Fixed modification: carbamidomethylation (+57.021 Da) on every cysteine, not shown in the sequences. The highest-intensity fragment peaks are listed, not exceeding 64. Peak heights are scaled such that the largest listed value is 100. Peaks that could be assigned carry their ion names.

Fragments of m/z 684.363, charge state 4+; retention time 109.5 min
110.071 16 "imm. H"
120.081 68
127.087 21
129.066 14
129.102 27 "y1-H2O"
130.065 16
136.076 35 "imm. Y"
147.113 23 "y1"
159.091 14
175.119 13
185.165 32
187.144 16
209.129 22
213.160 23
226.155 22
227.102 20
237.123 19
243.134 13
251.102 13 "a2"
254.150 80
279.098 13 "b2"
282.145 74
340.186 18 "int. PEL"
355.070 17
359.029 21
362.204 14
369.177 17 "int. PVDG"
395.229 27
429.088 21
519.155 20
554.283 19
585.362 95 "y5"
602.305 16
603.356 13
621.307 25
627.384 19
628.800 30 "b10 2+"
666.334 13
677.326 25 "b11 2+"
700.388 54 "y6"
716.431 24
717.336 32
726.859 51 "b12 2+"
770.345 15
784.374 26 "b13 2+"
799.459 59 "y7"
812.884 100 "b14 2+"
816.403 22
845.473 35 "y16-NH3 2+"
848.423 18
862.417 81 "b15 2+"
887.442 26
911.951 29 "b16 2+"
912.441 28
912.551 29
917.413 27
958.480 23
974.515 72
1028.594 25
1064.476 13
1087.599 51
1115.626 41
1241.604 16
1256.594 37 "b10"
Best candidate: DYIDHVERVEPVDGVVLVDPELVK [confident, 99%]
Mods: none
Chemical formula: C123H196N30O40
Calculated mass: 2733.4225 Da
Matched intensity: 40%
Bonds covered: 12 of 23
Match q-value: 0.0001
Protein match: S-arrestin (SAG, P08168)
Protein positions: 30-53
Organism: Bos taurus
Precursor neutral mass: 2733.423 Da
Residues the ladder does not order: D1-Y2, I3-E10, P20-V23

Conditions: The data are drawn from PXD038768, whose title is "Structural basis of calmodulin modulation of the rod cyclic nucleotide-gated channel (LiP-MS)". organism=Bos taurus. Recorded for this sample: material: rod outer segment membranes. Cleavage enzyme: trypsin. Run on Orbitrap Exploris 480, fragmented with HCD.